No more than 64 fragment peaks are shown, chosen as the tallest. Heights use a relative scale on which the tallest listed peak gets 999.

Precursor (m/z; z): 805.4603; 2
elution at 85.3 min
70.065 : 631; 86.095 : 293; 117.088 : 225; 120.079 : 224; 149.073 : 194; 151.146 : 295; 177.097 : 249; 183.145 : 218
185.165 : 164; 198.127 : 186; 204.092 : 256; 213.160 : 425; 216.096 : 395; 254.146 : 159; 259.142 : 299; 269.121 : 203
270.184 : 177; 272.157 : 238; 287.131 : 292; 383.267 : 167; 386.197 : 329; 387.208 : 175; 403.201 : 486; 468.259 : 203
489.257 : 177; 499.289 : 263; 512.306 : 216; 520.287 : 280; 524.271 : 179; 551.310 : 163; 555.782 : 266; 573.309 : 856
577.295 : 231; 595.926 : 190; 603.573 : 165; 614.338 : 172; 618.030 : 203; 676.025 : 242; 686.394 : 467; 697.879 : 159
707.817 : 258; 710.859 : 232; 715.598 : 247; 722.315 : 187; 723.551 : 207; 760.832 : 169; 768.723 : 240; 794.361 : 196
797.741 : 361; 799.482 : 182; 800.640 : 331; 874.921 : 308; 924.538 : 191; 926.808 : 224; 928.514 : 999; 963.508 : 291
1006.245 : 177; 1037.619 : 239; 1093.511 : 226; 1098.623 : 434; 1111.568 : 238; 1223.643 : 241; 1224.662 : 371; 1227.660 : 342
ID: VLGIEGIELIGINNR
Assignment confidence: very likely
Molecular formula: C71H124N20O22; Theoretical neutral mass: 1608.9199 Da; Error: -8.6 ppm; Backbone bonds with an ion: 9 of 14; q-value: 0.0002; Source protein: indole-3-glycerol-phosphate synthase (L484_004864, W9QFM4)
Annotated peaks: 928.514: y(8); 573.309: y(5); 403.201: y(3); 686.394: y(6); 1098.623: y(10); 213.160: b(2); 1227.660: y(11); 86.095: imm. L/I; 1037.619: b(10); 512.306: b(5); 924.538: b(9); 799.482: y(7); 270.184: b(3); 614.338: y(11)^2+; 383.267: b(4); 185.165: a(2); 551.310: b(6)-H2O

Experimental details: The sample was taken from Morus alba. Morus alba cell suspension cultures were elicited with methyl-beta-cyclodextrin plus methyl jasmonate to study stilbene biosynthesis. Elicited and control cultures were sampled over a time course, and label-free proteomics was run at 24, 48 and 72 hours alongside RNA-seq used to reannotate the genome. Conditions of this sample: material: suspension culture cells; extract: total protein, phenol extraction, tryptic digest. Digestion of the proteins employed trypsin. The fragmentation method was CID, and the measurements were made on 6550 iFunnel Q-TOF LC/MS.